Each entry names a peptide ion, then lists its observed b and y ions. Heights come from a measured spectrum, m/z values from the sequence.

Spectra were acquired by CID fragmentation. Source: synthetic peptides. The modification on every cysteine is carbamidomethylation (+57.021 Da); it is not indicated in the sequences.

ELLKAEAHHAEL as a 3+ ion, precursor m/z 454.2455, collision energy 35
132.102|61 y1+
243.134|61 b2+
339.172|212 y6++
439.212|91 y8++
503.259|61 y9++
550.796|61 b10++
559.801|121 y10++
606.299|999 y5+
615.317|545 b11++
616.343|91 y11++

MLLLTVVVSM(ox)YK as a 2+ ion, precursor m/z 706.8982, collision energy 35
245.132|120 b2+
310.176|120 y2+
358.216|270 b3+
371.694|40 y6++
421.228|10 y7++
457.212|579 y3+
471.300|170 b4+
528.294|30 y9++
544.244|999 y4+
572.348|290 b5+
584.836|100 y10++
641.378|70 y11++
643.312|649 y5+
671.416|350 b6+
742.380|889 y6+
770.484|210 b7+
841.449|410 y7+
869.553|290 b8+
942.496|619 y8+
956.585|190 b9+
1055.581|250 y9+
1103.620|60 b10+
1168.665|180 y10+
1266.684|130 b11+
1281.749|20 y11+

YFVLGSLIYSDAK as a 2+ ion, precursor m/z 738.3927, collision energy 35
218.150|20 y2+
311.139|290 b2+
333.177|40 y3+
410.207|360 b3+
420.209|160 y4+
523.292|150 b4+
580.313|80 b5+
583.272|390 y5+
656.861|30 y12++
667.345|60 b6+
696.356|320 y6+
780.429|100 b7+
809.440|120 y7+
893.513|180 b8+
896.472|230 y8+
953.494|999 y9+
1056.576|140 b9+
1066.578|589 y10+
1143.609|50 b10+
1165.646|370 y11+
1258.635|40 b11+
1312.715|10 y12+
1329.672|20 b12+

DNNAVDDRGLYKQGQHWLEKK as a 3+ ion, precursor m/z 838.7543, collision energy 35
275.208|61 y2+
344.120|49 b3+
404.250|49 y3+
415.157|134 b4+
513.280|37 y8++
514.226|49 b5+
517.334|61 y4+
577.309|61 y9++
617.278|12 b11++
629.253|73 b6+
641.357|73 y10++
681.326|37 b12++
703.414|146 y5+
722.888|73 y11++
744.279|61 b7+
745.355|219 b13++
773.866|61 b14++
779.430|61 y12++
807.941|366 y13++
840.473|24 y6+
885.992|439 y14++
900.381|49 b8+
906.425|183 b16++
943.505|524 y15++
957.402|49 b9+
968.531|61 y7+
999.464|207 b17++
1001.019|158 y16++
1025.553|219 y8+
1050.553|317 y17++
1056.006|341 b18++
1070.486|171 b10+
1086.071|195 y18++
1120.528|999 b19++
1143.093|110 y19++
1153.611|85 y9+
1184.575|609 b20++
1233.549|146 b11+
1281.706|24 y10+
1361.644|73 b12+

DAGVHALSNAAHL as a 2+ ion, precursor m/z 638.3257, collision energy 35
187.071|20 b2+
244.093|80 b3+
269.161|280 y2+
340.198|60 y3+
343.161|70 b4+
411.235|60 y4+
467.249|699 y9++
468.730|50 b10++
480.220|260 b5+
504.249|30 b11++
516.783|70 y10++
525.278|110 y5+
545.294|260 y11++
551.257|310 b6+
572.778|999 b12++
580.812|879 y12++
612.310|320 y6+
664.341|180 b7+
725.394|390 y7+
751.373|80 b8+
796.431|460 y8+
865.416|50 b9+
933.490|480 y9+
936.453|130 b10+
1007.490|879 b11+
1089.580|10 y11+

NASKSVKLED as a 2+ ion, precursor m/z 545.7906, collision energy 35
186.087|222 b2+
244.627|377 b5++
263.087|89 y2+
273.119|111 b3+
358.208|44 b7++
376.171|289 y3+
401.214|133 b4+
409.735|111 y7++
414.751|133 b8++
453.251|843 y8++
479.272|821 b9++
488.246|910 b5+
504.266|400 y4+
587.315|333 b6+
603.335|200 y5+
690.367|999 y6+
715.410|377 b7+
818.462|377 y7+
828.494|577 b8+
905.494|733 y8+
957.536|44 b9+
976.531|44 y9+

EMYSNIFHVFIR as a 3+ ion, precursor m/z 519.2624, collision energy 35
261.090|27 b2+
288.203|27 y2+
336.203|149 y5++
409.737|607 y6++
424.154|14 b3+
435.271|54 y3+
466.279|742 y7++
523.301|176 y8++
534.340|54 y4+
566.817|999 y9++
648.348|648 y10++
671.399|41 y5+
818.467|41 y6+

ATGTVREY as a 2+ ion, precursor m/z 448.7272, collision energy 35
173.092|290 b2+
182.081|200 y1+
230.114|10 b3+
311.124|40 y2+
331.161|120 b4+
358.190|80 b7++
362.685|110 y6++
413.209|160 y7++
430.230|320 b5+
467.225|200 y3+
566.293|240 y4+
586.331|70 b6+
667.341|80 y5+
715.373|210 b7+
724.362|999 y6+
825.410|20 y7+

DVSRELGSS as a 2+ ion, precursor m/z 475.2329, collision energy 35
193.082|110 y2+
215.103|370 b2+
250.103|180 y3+
302.135|30 b3+
363.187|80 y4+
368.185|60 y7++
379.196|20 b7++
417.719|70 y8++
422.712|719 b8++
458.236|689 b4+
492.230|30 y5+
587.278|110 b5+
648.331|60 y6+
700.362|869 b6+
735.363|999 y7+
757.384|290 b7+
844.416|310 b8+

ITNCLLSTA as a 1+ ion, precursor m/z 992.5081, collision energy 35
489.213|110 b4+
504.303|10 y5+
602.297|420 b5+
664.333|170 y6+
715.381|999 b6+
778.376|70 y7+
802.413|270 b7+
903.460|619 b8+

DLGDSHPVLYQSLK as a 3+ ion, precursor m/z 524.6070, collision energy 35
229.118|400 b2+
286.140|30 b3+
401.167|40 b4+
474.282|50 y8++
475.287|30 y4+
542.811|20 y9++
586.327|140 y10++
638.351|50 y5+
672.351|999 y12++
728.893|10 y13++
751.435|30 y6+
947.556|40 y8+